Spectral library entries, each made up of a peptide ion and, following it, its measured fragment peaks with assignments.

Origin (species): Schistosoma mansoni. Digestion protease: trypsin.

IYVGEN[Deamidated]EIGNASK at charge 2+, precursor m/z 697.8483
1254.238:0.08
1224.530:0.39
1118.533:0.47 (y11)
1108.612:0.09
1093.487:0.88
1076.465:0.44
1019.465:0.66 (y10)
965.431:0.48
939.924:0.07
833.399:0.36 (y8)
827.466:0.06
826.825:0.07
718.374:0.22 (y7)
624.528:0.06
593.306:0.11
589.332:0.29 (y6)
476.247:0.37 (y5)
469.281:0.15
464.261:0.15
446.314:0.06
442.243:0.06
343.136:0.06
277.154:0.45 (b2)
274.159:0.18
249.160:0.77 (a2)
234.145:0.08 (y2)
226.155:0.77
217.082:0.07
175.119:0.22
147.113:0.11 (y1)
143.118:1.00
136.076:0.76 (Imm-Y)
130.086:0.07 (y1-NH3)
129.102:0.24 (y1-H2O)
120.081:0.08
110.071:0.09
104.053:0.06
102.056:0.07 (Imm-E)
101.071:0.06
98.097:0.10
Reliability: 90%